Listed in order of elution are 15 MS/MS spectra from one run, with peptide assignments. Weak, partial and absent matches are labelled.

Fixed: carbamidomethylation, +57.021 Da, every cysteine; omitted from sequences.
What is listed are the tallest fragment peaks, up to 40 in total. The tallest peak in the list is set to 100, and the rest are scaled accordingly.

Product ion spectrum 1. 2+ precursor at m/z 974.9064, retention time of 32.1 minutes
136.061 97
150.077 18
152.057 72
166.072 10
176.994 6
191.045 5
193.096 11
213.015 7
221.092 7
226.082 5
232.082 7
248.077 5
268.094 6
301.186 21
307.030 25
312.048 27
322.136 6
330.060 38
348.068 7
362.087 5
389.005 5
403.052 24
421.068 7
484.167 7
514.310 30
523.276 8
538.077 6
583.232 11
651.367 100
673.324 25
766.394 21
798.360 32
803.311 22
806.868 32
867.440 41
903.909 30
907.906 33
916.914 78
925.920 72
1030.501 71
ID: GYTS(+79.97)DSEVYTDHGRPGK
ID confidence: 0.90
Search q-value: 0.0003 | Species: Homo sapiens | Observed mass: 1947.798 Da
Matched peaks:
* 193.096 = a2
* 221.092 = b2
* 301.186 = y3
* 322.136 = b3
* 514.310 = y5
* 651.367 = y6
* 673.324 = y12++
* 766.394 = y7
* 867.440 = y8
* 925.920 = parent-H3PO4++
* 1030.501 = y9

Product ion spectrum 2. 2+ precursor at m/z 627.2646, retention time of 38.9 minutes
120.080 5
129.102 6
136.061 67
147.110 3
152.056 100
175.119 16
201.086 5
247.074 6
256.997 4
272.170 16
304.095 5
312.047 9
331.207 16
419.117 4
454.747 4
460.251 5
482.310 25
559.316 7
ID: MDGEATS(+79.97)PLPR
ID confidence: 0.80
Next best: MDGEAT(+79.97)SPLPR 0.15
Species: Homo sapiens | Observed mass: 1252.515 Da
Matched peaks (best match):
* 175.119 = y1
* 247.074 = b2
* 272.170 = y2
* 304.095 = b3
* 482.310 = y4

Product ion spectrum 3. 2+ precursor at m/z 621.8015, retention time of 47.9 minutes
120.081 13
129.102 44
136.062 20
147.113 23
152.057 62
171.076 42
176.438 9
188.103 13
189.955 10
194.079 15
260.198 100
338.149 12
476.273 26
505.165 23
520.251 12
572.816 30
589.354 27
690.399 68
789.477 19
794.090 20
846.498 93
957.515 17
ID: S(+79.97)TQGVTLTDLK
ID confidence: 0.70
Next best: ST(+79.97)QGVTLTDLK 0.25
Species: Homo sapiens | Observed mass: 1241.588 Da
Matched peaks (best match):
* 129.102 = y1-H2O
* 147.113 = y1
* 171.076 = b2-H3PO4
* 260.198 = y2
* 476.273 = y4
* 572.816 = parent-H3PO4++
* 589.354 = y5
* 690.399 = y6
* 789.477 = y7
* 846.498 = y8
* 957.515 = y9-NH3

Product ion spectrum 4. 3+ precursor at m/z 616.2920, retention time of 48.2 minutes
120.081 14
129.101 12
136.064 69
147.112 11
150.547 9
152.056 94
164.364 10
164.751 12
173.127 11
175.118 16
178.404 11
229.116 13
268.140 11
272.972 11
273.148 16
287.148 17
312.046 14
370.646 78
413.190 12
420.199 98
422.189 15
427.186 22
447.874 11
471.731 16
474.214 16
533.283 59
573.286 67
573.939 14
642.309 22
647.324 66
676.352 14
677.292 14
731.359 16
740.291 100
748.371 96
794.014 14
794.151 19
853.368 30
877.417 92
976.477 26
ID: (-17.03)-QRHS(+79.97)VSIVETNLGMGR
ID confidence: 0.98
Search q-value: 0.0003 | Species: Homo sapiens | Observed mass: 1845.854 Da
Matched peaks:
* 175.118 = y1
* 229.116 = int VE
* 268.140 = b2
* 287.148 = b5-H3PO4++
* 370.646 = b6-H2O++
* 420.199 = y4
* 427.186 = b7-H2O++
* 474.214 = b4-H3PO4
* 533.283 = y5
* 573.286 = b5-H3PO4
* 647.324 = y6
* 748.371 = y7
* 853.368 = b7-H2O
* 877.417 = y8
* 976.477 = y9

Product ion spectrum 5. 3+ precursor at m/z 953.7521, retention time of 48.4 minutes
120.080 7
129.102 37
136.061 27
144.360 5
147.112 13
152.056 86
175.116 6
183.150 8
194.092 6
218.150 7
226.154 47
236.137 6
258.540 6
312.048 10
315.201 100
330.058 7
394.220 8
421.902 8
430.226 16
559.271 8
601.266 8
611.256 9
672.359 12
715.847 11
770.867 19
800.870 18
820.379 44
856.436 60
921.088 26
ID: KPWTCFPKPSNS(+79.97)QPTS(+79.97)PSLEDPAK
ID confidence: 0.40
Next best: KPWTCFPKPS(+79.97)NSQPTS(+79.97)PSLEDPAK 0.30; KPWTCFPKPSNSQPT(+79.97)S(+79.97)PSLEDPAK 0.05; KPWTCFPKPS(+79.97)NSQPT(+79.97)SPSLEDPAK 0.05
Species: Homo sapiens | Observed mass: 2858.234 Da
Matched peaks (best match):
* 120.080 = F immonium
* 129.102 = y1-H2O
* 147.112 = y1
* 218.150 = y2
* 226.154 = b2
* 315.201 = y3
* 394.220 = b3-H2O
* 430.226 = y4
* 559.271 = y5
* 672.359 = y6
* 770.867 = b13-H3PO4++
* 820.379 = b6
* 856.436 = y8
* 921.088 = parent-H3PO4+++

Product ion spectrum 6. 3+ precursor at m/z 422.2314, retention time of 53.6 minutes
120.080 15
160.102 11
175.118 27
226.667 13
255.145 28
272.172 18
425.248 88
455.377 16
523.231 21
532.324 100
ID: KS(+79.97)NLPIFLPR
ID confidence: 0.90
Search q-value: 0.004 | Species: Homo sapiens | Observed mass: 1263.672 Da
Matched peaks:
* 120.080 = F immonium
* 175.118 = y1
* 255.145 = y2-NH3
* 272.172 = y2
* 425.248 = b4-H3PO4
* 523.231 = b4
* 532.324 = y4

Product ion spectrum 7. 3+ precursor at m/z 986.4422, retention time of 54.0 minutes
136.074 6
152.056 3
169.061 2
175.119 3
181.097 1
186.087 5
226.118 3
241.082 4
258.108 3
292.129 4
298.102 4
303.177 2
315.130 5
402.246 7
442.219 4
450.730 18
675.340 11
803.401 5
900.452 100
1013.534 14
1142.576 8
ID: GEYQESLRS(+79.97)LEEEGQELPQSADVQR
ID confidence: 0.40
Next best: GEYQES(+79.97)LRSLEEEGQELPQSADVQR 0.40; GEY(+79.97)QESLRSLEEEGQELPQSADVQR 0.10
Species: Homo sapiens | Observed mass: 2956.305 Da
Matched peaks (best match):
* 136.074 = Y immonium
* 169.061 = b2-H2O
* 175.119 = y1
* 186.087 = int GQ
* 226.118 = int PQ
* 258.108 = int QE
* 292.129 = int YQ
* 303.177 = y2
* 315.130 = int EGQ
* 402.246 = y3
* 442.219 = y8-NH3++
* 450.730 = y8++
* 675.340 = y6
* 803.401 = y7
* 900.452 = y8
* 1013.534 = y9
* 1142.576 = y10

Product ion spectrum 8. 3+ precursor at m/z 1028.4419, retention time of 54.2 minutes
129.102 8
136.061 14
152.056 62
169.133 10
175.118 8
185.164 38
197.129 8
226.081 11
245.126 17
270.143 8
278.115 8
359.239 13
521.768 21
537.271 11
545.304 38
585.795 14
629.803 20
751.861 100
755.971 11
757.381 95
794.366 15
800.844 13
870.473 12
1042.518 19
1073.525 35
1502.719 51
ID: not identified
Observed mass: 3082.304 Da

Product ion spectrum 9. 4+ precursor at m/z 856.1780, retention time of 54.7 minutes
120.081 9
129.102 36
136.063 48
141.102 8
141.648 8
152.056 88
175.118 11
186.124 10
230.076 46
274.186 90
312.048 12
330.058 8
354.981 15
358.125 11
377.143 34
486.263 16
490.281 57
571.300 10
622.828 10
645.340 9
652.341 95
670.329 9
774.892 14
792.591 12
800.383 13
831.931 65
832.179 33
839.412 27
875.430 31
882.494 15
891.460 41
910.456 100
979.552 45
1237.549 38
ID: ERPQPVQAFSSALHEAAPSQLEGKLPS(+79.97)PDVR
ID confidence: 0.60
Observed mass: 3420.683 Da
Matched peaks:
* 120.081 = F immonium
* 175.118 = y1
* 274.186 = y2
* 486.263 = y4
* 652.341 = y6-H3PO4
* 774.892 = b14++
* 839.412 = b15++
* 891.460 = b25+++
* 910.456 = b17++

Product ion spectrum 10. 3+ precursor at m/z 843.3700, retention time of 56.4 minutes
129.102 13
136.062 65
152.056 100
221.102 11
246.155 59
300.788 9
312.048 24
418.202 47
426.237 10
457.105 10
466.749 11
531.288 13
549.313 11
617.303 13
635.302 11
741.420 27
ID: ASYHFSPEELDENTS(+79.97)PLLGDAR
ID confidence: 0.30
Next best: ASYHFS(+79.97)PEELDENTSPLLGDAR 0.20
Observed mass: 2527.088 Da
Matched peaks (best match):
* 221.102 = b4-H2O++
* 246.155 = y2
* 418.202 = y4
* 531.288 = y5
* 635.302 = y12-H3PO4++
* 741.420 = y7

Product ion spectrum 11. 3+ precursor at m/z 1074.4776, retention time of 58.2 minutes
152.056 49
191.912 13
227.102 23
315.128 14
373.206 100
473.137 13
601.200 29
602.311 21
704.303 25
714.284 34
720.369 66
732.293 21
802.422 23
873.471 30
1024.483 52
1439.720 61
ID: S(+79.97)CDGAAGLPEVPAESSSSPPGSEVASLTQPEK
ID confidence: 0.25
Next best: SCDGAAGLPEVPAESSSS(+79.97)PPGSEVASLTQPEK 0.20; SCDGAAGLPEVPAESS(+79.97)SSPPGSEVASLTQPEK 0.20; SCDGAAGLPEVPAES(+79.97)SSSPPGSEVASLTQPEK 0.20
Species: Homo sapiens | Observed mass: 3220.411 Da
Matched peaks (best match):
* 227.102 = int PE
* 315.128 = int DGAA
* 373.206 = y3
* 473.137 = b5-H3PO4
* 601.200 = b7-H3PO4
* 602.311 = y5
* 714.284 = b8-H3PO4
* 720.369 = y14++
* 802.422 = y7
* 873.471 = y8
* 1439.720 = y14

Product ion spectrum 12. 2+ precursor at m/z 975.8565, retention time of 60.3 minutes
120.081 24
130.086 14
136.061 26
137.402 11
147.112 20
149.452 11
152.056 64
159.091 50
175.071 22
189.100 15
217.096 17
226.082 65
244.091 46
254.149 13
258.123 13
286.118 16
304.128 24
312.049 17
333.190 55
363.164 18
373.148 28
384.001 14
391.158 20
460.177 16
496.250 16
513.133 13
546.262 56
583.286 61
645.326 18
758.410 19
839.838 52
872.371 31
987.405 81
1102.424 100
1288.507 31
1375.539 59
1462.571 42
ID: SSS(+79.97)FSSWDDSSDSYWK
ID confidence: 0.90
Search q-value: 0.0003 | Species: Homo sapiens | Observed mass: 1949.698 Da
Matched peaks:
* 120.081 = F immonium
* 130.086 = y1-NH3
* 147.112 = y1
* 159.091 = W immonium
* 175.071 = b2
* 244.091 = b3-H3PO4
* 333.190 = y2
* 391.158 = b4-H3PO4
* 496.250 = y3
* 583.286 = y4
* 839.838 = y14-H3PO4++
* 872.371 = y7
* 987.405 = y8
* 1102.424 = y9
* 1288.507 = y10
* 1375.539 = y11
* 1462.571 = y12

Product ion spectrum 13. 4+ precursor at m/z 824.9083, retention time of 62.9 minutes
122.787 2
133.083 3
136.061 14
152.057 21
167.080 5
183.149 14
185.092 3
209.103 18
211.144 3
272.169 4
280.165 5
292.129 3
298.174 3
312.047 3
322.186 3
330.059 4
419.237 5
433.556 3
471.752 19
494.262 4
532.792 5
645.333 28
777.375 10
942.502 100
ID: AHLESLVASRPS(+79.97)PQPLAET(+79.97)PIPSLPEFPR
ID confidence: 0.75
Next best: AHLES(+79.97)LVASRPSPQPLAET(+79.97)PIPSLPEFPR 0.10
Species: Homo sapiens | Observed mass: 3295.604 Da
Matched peaks (best match):
* 167.080 = int PS-H2O
* 183.149 = int PL-CO
* 185.092 = int PS
* 209.103 = b2
* 211.144 = int PL
* 272.169 = y2
* 280.165 = int IPS-H2O
* 298.174 = int IPS
* 322.186 = b3
* 419.237 = y3
* 471.752 = y8++
* 532.792 = b10++
* 645.333 = y5
* 777.375 = b14++
* 942.502 = y8

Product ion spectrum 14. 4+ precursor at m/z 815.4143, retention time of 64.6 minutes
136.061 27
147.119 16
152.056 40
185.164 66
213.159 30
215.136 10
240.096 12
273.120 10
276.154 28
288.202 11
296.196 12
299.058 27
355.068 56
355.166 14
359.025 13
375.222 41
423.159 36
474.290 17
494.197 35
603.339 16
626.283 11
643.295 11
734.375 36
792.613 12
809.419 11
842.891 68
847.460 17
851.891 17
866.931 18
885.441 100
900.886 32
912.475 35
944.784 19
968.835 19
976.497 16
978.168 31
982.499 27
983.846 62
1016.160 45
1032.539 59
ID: VLT(+79.97)LSERPLDFLDLERPPTTPQNEEIR
ID confidence: 0.25
Next best: VLTLS(+79.97)ERPLDFLDLERPPTTPQNEEIR 0.20; VLTLSERPLDFLDLERPPTT(+79.97)PQNEEIR 0.10
Observed mass: 3257.628 Da
Matched peaks (best match):
* 185.164 = a2
* 213.159 = b2
* 288.202 = y2
* 296.196 = b3-H3PO4
* 643.295 = y5-NH3
* 885.441 = y7
* 1016.160 = y25+++

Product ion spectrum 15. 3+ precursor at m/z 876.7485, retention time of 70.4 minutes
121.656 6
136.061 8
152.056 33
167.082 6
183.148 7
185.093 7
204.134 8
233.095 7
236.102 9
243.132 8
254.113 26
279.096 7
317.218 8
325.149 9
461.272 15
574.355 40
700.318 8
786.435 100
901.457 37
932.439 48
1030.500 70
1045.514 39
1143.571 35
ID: YDLES(+79.97)ASAILPSSAIEDPDLGSLGK
ID confidence: 0.45
Next best: YDLESAS(+79.97)AILPSSAIEDPDLGSLGK 0.40
Species: Homo sapiens | Observed mass: 2627.224 Da
Matched peaks (best match):
* 167.082 = int PS-H2O
* 185.093 = int PS
* 204.134 = y2
* 243.132 = int LE
* 279.096 = b2
* 317.218 = y3
* 461.272 = y5
* 574.355 = y6
* 786.435 = y8
* 901.457 = y9
* 932.439 = b9-H3PO4
* 1030.500 = y10
* 1045.514 = b10-H3PO4
* 1143.571 = y11

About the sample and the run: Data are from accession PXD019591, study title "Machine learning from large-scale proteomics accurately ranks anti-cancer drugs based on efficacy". Taxonomy: Homo sapiens. Conditions of this sample: material: cancer cell line. The protein sample was treated with trypsin for digestion. The data come from Q Exactive Plus.